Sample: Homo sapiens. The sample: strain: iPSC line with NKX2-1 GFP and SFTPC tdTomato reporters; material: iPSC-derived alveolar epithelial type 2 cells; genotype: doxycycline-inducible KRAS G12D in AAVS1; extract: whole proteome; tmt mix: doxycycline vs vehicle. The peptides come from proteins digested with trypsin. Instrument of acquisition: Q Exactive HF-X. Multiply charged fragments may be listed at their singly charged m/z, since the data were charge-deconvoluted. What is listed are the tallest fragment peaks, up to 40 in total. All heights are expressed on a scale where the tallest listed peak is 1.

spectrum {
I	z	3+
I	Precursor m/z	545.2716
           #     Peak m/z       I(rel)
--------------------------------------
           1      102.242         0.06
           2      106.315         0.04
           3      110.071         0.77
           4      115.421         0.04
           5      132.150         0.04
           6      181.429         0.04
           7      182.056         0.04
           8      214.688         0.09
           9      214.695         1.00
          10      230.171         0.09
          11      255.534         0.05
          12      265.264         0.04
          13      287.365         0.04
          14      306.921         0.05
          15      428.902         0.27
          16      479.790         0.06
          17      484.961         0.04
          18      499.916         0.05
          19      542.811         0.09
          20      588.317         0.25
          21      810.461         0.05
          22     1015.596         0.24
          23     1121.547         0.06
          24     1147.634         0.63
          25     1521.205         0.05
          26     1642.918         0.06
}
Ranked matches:
1. (+229.16)-K(+229.16)EQGGGC(+57.02)HSDT - 0.90
Elemental formula: C60[13C]8H110N18[15N]2O24S | Error: -0.1 ppm | Bond coverage: 3 of 10 | Source protein: Frizzled-6 (FZD6, O60353) | Species: Homo sapiens | Observed mass: 1632.793 Da
Peaks accounted for: 479.79 -> b_5++, 1015.60 -> b_6+ +G, 588.32 -> b_7++ +C(+57.02), 110.07 -> immonium H, 230.17 -> cleaved tag